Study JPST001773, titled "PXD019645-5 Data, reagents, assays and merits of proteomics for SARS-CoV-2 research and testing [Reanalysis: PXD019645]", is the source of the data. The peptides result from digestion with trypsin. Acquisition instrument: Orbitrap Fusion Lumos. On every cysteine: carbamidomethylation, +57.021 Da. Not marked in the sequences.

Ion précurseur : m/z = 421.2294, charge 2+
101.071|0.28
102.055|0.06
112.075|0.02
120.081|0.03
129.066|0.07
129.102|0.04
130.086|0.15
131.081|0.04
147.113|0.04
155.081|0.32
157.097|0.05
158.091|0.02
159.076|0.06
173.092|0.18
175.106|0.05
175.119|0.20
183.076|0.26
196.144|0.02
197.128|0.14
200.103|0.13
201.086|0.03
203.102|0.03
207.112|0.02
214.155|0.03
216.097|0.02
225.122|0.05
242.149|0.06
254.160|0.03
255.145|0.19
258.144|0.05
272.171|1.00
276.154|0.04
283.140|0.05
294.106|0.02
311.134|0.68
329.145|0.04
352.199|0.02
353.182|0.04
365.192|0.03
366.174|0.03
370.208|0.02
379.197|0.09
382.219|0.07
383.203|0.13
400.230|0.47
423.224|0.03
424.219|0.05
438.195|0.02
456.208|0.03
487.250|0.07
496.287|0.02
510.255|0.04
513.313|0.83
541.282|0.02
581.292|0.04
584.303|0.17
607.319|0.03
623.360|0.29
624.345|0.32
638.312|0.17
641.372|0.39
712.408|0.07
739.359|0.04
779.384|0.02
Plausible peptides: {"EAGALGPAR": 0.95}
Elemental formula: C35H60N12O12 | Mass error: -1.3 ppm | Backbone bonds with an ion: 5 of 8 | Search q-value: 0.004 | Observed mass: 840.444 Da | Stretches of unproven order: G3-A4, G6-A8
Annotation:
101.071|0.28 "AG-CO internal"
102.055|0.06 "a1"
112.075|0.02 "unassigned"
120.081|0.03 "unassigned"
129.066|0.07 "AG internal"
129.102|0.04 "unassigned"
130.086|0.15 "unassigned"
131.081|0.04 "unassigned"
147.113|0.04 "unassigned"
155.081|0.32 "GP internal"
157.097|0.05 "unassigned"
158.091|0.02 "y1-NH3"
159.076|0.06 "unassigned"
173.092|0.18 "a2"
175.106|0.05 "unassigned"
175.119|0.20 "y1"
183.076|0.26 "b2-H2O"
196.144|0.02 "unassigned"
197.128|0.14 "unassigned"
200.103|0.13 "AGA internal"
201.086|0.03 "b2"
203.102|0.03 "unassigned"
207.112|0.02 "unassigned"
214.155|0.03 "unassigned"
216.097|0.02 "unassigned"
225.122|0.05 "unassigned"
242.149|0.06 "GAL internal"
254.160|0.03 "unassigned"
255.145|0.19 "unassigned"
258.144|0.05 "unassigned"
272.171|1.00 "unassigned"
276.154|0.04 "unassigned"
283.140|0.05 "unassigned"
294.106|0.02 "unassigned"
311.134|0.68 "b4-H2O"
329.145|0.04 "b4"
352.199|0.02 "unassigned"
353.182|0.04 "unassigned"
365.192|0.03 "unassigned"
366.174|0.03 "unassigned"
370.208|0.02 "unassigned"
379.197|0.09 "unassigned"
382.219|0.07 "y4-H2O"
383.203|0.13 "y4-NH3"
400.230|0.47 "y4"
423.224|0.03 "unassigned"
424.219|0.05 "b5-H2O"
438.195|0.02 "unassigned"
456.208|0.03 "unassigned"
487.250|0.07 "unassigned"
496.287|0.02 "y5-NH3"
510.255|0.04 "unassigned"
513.313|0.83 "y5"
541.282|0.02 "unassigned"
581.292|0.04 "unassigned"
584.303|0.17 "unassigned"
607.319|0.03 "unassigned"
623.360|0.29 "unassigned"
624.345|0.32 "y7-NH3"
638.312|0.17 "unassigned"
641.372|0.39 "y7"
712.408|0.07 "y8"
739.359|0.04 "unassigned"
779.384|0.02 "unassigned"